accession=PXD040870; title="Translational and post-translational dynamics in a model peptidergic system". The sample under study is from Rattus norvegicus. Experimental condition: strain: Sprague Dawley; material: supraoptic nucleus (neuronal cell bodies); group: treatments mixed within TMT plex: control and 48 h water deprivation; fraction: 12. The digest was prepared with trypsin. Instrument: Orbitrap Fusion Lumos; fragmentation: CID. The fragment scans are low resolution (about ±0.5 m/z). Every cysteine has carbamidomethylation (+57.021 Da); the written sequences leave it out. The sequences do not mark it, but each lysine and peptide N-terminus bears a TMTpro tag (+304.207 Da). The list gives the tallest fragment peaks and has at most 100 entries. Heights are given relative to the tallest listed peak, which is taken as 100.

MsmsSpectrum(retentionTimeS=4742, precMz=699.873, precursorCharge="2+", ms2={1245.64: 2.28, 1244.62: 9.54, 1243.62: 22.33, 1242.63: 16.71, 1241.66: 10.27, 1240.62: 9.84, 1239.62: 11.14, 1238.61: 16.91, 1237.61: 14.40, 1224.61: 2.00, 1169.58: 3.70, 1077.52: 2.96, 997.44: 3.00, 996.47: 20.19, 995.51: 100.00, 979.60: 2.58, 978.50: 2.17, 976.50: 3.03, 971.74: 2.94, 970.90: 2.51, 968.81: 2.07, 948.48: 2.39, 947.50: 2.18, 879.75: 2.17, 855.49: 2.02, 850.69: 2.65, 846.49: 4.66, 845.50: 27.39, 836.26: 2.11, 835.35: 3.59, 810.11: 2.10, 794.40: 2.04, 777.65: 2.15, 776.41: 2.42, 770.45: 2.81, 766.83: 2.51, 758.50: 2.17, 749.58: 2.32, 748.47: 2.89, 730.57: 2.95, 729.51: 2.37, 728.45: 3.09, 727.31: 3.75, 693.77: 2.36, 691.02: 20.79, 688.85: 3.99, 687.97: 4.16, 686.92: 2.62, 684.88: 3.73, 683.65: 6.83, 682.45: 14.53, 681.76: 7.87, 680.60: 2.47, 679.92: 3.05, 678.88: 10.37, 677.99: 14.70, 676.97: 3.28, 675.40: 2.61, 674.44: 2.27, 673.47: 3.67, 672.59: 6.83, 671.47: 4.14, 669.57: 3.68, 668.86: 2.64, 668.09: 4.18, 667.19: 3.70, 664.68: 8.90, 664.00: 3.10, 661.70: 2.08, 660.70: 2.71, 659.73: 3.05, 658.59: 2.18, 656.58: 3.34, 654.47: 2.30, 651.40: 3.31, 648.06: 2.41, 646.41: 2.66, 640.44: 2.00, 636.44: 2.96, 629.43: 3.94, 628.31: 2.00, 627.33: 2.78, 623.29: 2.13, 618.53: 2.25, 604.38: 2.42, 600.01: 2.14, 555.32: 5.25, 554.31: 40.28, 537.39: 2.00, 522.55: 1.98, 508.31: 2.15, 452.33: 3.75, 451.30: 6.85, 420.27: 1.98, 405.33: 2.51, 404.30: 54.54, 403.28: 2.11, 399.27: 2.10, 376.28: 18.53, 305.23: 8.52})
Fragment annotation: y2-NH3 = 305.23 | a1 = 376.28 | b1 = 404.30 | y4 = 554.31 | y4+i = 555.32 | b3 = 629.43 | y5-H2O = 651.40 | p-H2O^2 = 691.02 | b4 = 730.57 | y6 = 770.45 | b5 = 845.50 | b5+i = 846.49 | b6 = 976.50 | y8-NH3 = 978.50 | y8 = 995.51 | y8+i = 996.47 | b7 = 1077.52 | b8 = 1224.61
Assignment: VPQTDMTFR [99%]
Monoisotopic mass: 1397.7298 Da
Explained intensity: 47%
Bond coverage: 7 of 8
Observed mass: 1397.731 Da